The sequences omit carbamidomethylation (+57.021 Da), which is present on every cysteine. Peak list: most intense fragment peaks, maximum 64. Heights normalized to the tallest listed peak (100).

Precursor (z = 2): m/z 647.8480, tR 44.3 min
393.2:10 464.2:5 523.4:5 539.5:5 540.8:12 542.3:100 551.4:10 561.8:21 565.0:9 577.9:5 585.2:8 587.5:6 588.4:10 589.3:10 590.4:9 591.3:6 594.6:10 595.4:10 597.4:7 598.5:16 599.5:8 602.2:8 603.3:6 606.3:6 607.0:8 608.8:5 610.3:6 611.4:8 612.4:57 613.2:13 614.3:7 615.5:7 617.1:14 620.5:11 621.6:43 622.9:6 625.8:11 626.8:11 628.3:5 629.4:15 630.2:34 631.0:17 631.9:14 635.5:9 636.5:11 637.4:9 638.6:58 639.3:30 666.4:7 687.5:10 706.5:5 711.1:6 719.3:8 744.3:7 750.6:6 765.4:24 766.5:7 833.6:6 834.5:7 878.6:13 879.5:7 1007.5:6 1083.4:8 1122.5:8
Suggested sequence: TADEIVDYIKK
How sure: 99%
Lower-ranked matches: none
Formula: C58H95N13O20
Calculated mass: 1293.6816 Da
Error: -0.1 ppm
Explained intensity: 23%
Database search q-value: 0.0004
Neutral mass: 1293.681 Da
Order not fixed by the main ion series: Y8-K11
Peak annotations:
551.4 y4+
666.4 y5+
765.4 y6+
878.6 y7+
1007.5 y8+
1122.5 y9+
561.8 y9++
597.4 y10++
629.4 b6+
744.3 b7+
611.4 b6-H2O+
638.6 prec-H2O++
766.5 y6+ isotope

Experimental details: Proteins were subjected to digestion with trypsin. Fragmentation | CID. Low-resolution MS/MS; allow 0.5 m/z on fragment masses.